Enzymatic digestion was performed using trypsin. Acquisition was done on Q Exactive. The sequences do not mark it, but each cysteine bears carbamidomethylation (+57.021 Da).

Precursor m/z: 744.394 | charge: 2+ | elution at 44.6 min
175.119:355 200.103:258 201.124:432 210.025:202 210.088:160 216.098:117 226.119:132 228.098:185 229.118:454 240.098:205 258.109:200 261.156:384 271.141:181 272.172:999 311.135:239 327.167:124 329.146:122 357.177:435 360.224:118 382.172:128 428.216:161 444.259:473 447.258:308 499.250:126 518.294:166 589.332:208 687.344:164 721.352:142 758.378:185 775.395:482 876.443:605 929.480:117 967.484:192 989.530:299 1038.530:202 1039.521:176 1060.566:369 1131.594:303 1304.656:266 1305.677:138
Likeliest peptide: VEQAALTGEAASVNK (confidence 0.99)
Mods: none
Elemental formula: C62H106N18O24
Calculated monoisotopic mass: 1486.7627 Da
Matched intensity: 58%
Stretches of unproven order: V1-E2, G8-E9, N14-K15
Fragment matches:
200.103	int(QA)
201.124	a2
229.118	b2
240.098	int(EQ-H2O)
258.109	int(EQ)
261.156	y2
271.141	int(QAA)
311.135	int(EQA-H2O)
329.146	int(EQA)
357.177	b3
360.224	y3
428.216	b4
447.258	y4
499.250	b5
518.294	y5
589.332	y6
775.395	y8
876.443	y9
989.530	y10
1060.566	y11
1131.594	y12